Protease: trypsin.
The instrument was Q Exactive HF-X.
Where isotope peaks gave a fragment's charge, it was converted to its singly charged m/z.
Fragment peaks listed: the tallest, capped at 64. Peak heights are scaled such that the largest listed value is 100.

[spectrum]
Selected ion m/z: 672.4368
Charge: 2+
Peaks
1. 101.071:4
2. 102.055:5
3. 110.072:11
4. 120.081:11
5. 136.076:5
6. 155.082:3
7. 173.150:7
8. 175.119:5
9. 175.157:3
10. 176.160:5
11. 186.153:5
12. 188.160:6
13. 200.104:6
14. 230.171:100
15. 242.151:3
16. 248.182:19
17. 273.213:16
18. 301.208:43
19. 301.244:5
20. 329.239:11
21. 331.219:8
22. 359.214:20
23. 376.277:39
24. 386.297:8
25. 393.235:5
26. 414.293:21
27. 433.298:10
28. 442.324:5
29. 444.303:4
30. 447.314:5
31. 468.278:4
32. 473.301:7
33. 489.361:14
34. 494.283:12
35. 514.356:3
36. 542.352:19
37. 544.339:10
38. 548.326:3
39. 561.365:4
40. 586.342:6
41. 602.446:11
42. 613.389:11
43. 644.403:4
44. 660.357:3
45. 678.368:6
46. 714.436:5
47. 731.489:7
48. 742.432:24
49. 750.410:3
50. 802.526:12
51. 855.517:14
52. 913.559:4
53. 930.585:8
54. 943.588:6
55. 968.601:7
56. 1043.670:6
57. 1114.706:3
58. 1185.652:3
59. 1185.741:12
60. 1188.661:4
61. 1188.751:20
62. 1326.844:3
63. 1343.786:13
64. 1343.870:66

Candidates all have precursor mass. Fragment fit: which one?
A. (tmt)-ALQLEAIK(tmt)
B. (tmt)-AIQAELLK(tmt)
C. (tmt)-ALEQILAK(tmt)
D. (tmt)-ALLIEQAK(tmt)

(B)
Matching b and y ions: 10 for A, 14 for B, 7 for C and 7 for D.

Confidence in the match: 0.99
Ions assigned: 376.277: y1 | 489.361: y2 | 602.446: y3 | 731.489: y4 | 802.526: y5 | 930.585: y6 | 1043.670: y7 | 301.208: b1 | 414.293: b2 | 542.352: b3 | 613.389: b4 | 742.432: b5 | 855.517: b6 | 968.601: b7 | 913.559: y6-NH3 | 273.213: a1 | 386.297: a2 | 514.356: a3 | 714.436: a5 | 1343.870: prec | 101.071: imm(Q) | 102.055: imm(E) | 230.171: cleaved tag